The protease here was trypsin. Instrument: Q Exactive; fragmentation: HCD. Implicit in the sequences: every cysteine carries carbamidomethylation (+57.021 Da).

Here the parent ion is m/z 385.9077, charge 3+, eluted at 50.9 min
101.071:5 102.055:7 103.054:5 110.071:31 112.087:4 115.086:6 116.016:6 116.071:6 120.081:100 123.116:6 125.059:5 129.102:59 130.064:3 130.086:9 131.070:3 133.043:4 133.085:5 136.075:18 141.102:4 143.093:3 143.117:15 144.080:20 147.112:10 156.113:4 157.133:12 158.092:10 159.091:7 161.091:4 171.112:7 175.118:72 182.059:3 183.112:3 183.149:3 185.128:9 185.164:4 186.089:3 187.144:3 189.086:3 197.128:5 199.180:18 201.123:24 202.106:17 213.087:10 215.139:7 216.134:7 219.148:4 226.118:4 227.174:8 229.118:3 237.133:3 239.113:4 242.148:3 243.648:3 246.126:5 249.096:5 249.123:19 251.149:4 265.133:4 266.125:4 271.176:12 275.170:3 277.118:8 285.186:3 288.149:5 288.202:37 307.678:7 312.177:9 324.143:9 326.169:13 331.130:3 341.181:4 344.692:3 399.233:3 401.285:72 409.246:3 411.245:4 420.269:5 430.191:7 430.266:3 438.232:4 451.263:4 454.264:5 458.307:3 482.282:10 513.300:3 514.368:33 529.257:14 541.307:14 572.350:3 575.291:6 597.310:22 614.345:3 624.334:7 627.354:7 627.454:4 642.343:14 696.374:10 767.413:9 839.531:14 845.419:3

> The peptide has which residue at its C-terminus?
R, that is, arginine.

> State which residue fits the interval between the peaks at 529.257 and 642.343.
The two peaks differ by 113.086; this matches leucine or isoleucine (L/I), residue mass 113.084.

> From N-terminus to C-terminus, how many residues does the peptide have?
Its length is 10 residues.

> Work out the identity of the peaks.
175.12 (y(1)+ +R), 288.20 (y(2)+ +L), 401.29 (y(3)+ +I), 514.37 (y(4)+ +L), 627.45 (y(5)+ +I), 839.53 (y(7)+ +PD), 420.27 (y(7)++), 189.09 (b(2)+ +TS), 529.26 (b(5)+ +KPD), 265.13 (b(5)++), 642.34 (b(6)+ +I), 158.09 (y(1)-NH3+), 271.18 (y(2)-NH3+), 624.33 (b(6)-H2O+), 161.09 (a(2)+), 614.35 (a(6)+), 326.17 (int(PDI)), 341.18 (int(KPD)), 454.26 (int(KPDI)), 112.09 (imm(R-NH3))

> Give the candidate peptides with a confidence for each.
TSKPDILILR
Posterior probability: 0.99
Other candidates: n/a